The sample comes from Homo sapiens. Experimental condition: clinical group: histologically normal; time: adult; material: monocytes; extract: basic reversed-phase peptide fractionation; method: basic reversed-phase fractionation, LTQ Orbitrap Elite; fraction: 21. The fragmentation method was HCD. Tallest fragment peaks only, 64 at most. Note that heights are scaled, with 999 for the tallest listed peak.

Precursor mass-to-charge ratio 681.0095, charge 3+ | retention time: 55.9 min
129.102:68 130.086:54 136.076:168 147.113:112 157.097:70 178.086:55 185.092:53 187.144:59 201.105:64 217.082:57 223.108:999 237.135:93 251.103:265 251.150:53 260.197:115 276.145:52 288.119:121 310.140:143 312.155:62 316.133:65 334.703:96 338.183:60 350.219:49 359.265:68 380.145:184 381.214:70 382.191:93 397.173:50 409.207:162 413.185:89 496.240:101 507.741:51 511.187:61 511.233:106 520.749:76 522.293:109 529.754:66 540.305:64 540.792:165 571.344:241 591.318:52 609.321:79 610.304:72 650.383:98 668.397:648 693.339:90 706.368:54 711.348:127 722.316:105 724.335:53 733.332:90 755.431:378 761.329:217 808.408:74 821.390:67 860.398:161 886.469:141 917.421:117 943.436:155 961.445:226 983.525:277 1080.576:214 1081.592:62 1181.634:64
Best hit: SYEMLHVTPPMSPPDVLK
Assignment confidence: 99%
Mods: none | Theoretical neutral mass: 2040.0060 Da | Error: +0.3 ppm | Explained intensity: 81% | Protein match: Sulfide:quinone oxidoreductase, mitochondrial (SQOR, Q9Y6N5) | Location: 288-305 | Species: Homo sapiens
Peak assignments: 129.102 y1-H2O; 130.086 y1-NH3; 136.076 Y immonium; 147.113 y1; 157.097 SP-CO internal; 185.092 SP internal; 223.108 a2; 237.135 HV internal; 251.103 b2; 251.150 LH internal; 260.197 y2; 310.140 PPD internal; 312.155 PDV internal; 316.133 PMS internal; 334.703 y6++; 338.183 HVT internal; 350.219 LHV internal; 359.265 y3; 380.145 b3; 382.191 MLH internal; 397.173 SPPD internal; 409.207 PPDV internal; 413.185 PPMS internal; 511.187 b4; 511.233 EMLH internal; 520.749 b9-H2O++; 522.293 PPDVL internal; 529.754 b9++; 540.792 y10++; 571.344 y5; 591.318 y11++; 650.383 y6-H2O; 668.397 y6; 733.332 a6; 755.431 y7; 761.329 b6; 860.398 b7; 886.469 y8; 943.436 b8-H2O; 961.445 b8; 983.525 y9; 1080.576 y10; 1181.634 y11